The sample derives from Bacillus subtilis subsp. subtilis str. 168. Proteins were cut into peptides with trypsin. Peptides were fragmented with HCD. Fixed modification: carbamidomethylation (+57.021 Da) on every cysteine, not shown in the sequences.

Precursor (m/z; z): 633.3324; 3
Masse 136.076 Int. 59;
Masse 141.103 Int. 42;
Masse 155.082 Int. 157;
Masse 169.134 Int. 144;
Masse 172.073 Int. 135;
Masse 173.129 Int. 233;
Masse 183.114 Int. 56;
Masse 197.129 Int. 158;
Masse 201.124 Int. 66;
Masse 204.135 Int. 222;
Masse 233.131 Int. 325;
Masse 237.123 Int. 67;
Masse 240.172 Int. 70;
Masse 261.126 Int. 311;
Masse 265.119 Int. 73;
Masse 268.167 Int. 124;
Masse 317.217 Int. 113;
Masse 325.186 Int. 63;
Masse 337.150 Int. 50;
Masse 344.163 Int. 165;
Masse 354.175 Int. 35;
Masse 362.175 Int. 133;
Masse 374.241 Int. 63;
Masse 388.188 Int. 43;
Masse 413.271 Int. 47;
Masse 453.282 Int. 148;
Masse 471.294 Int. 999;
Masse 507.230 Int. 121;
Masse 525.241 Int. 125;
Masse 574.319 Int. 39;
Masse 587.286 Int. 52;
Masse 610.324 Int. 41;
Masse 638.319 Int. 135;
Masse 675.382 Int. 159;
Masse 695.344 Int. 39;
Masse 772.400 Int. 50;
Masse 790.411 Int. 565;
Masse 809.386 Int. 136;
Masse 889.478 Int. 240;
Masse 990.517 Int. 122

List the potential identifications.
M(ox)LTYIGNVTVN(deam)GFPGIGK, probability 99%

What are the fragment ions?
204.135 → y2
317.217 → y3
374.241 → y4
471.294 → y5
675.382 → y7
790.411 → y8
889.478 → y9
990.517 → y10
261.126 → b2
362.175 → b3
525.241 → b4
638.319 → b5
695.344 → b6
809.386 → b7
197.129 → b2-CH4SO
344.163 → b3-H2O
507.230 → b4-H2O
574.319 → b5-CH4SO
233.131 → a2
610.324 → a5
155.082 → PG internal
172.073 → GN internal
173.129 → VT-CO internal
183.114 → VT-H2O internal
201.124 → VT internal
237.123 → TY-CO internal
265.119 → TY internal
268.167 → PGI internal
325.186 → PGIG internal
136.076 → imm(Y)

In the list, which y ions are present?
y2, y3, y4, y5, y7, y8, y9 and y10.